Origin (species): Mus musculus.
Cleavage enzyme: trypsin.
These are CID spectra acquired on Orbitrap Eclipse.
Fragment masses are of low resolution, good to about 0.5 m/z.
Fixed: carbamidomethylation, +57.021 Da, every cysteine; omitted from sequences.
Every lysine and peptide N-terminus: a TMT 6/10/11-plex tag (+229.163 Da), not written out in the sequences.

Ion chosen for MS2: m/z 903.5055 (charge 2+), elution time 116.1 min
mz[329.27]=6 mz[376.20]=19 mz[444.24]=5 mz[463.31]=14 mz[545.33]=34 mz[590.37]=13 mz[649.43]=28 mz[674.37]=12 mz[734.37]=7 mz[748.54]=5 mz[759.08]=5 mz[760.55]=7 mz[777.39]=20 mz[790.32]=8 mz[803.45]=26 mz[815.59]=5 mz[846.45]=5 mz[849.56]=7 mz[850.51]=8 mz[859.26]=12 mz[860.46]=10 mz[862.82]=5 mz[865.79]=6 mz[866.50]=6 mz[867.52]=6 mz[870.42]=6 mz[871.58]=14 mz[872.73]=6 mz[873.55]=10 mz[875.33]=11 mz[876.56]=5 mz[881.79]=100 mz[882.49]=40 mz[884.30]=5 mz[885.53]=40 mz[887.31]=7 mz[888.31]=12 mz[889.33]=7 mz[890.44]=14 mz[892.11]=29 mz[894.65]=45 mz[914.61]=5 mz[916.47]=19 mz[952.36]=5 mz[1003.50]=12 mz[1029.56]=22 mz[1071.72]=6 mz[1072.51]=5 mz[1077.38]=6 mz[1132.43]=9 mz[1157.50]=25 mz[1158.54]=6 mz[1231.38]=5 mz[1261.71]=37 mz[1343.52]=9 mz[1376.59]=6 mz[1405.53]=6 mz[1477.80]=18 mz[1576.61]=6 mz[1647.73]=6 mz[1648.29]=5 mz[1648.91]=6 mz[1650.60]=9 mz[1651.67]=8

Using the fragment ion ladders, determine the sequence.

Since the precursor at m/z 903.5055 has charge 2+, its neutral mass is 1804.996 Da.

From the C-terminus, the y series, with water plus one proton (19.018) as its origin:
y1 376.20: +357.18 = K(+229.16)
y2 463.31: +87.11 = S
y3 649.43: +186.12 = W
y4 777.39: +127.96 = Q
y5 890.44: +113.05 = L/I
y6 1003.50: +113.06 = L/I
y8 1261.71: +258.21 = possibly E + E
y9 1376.59: +114.88 = D
y10 1477.80: +101.21 = T
Last y ion to MH+: 328.20 = V with the terminal +229.16

b ladder, starting at 1.007 for a proton, read from the N-terminus:
b1 329.27: +328.26 = V with the terminal +229.16
b3 545.33: +216.06 = a gap that may be D + T, or E + S (this step gives no order)
b4 674.37: +129.04 = E
b5 803.45: +129.08 = E
b6 916.47: +113.02 = L/I
b7 1029.56: +113.09 = L/I
b8 1157.50: +127.94 = Q
Step from the last b ion to MH+ less water: 630.49 = a stretch that the mass alone does not identify

Assigned peptide VTDEELLQWSK, theoretical mass 1804.998 Da. Note that the steps do not separate L from I.

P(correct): 0.99
Assignments: y1 (376.20); y2 (463.31); y3 (649.43); y4 (777.39); y5 (890.44); y6 (1003.50); y8 (1261.71); y9 (1376.59); y10 (1477.80); b1 (329.27); b3 (545.33); b4 (674.37); b5 (803.45); b6 (916.47); b7 (1029.56); b8 (1157.50); y4-NH3 (760.55); y5-NH3 (873.55); precursor-H2O^2 (894.65); b8 iso1 (1158.54)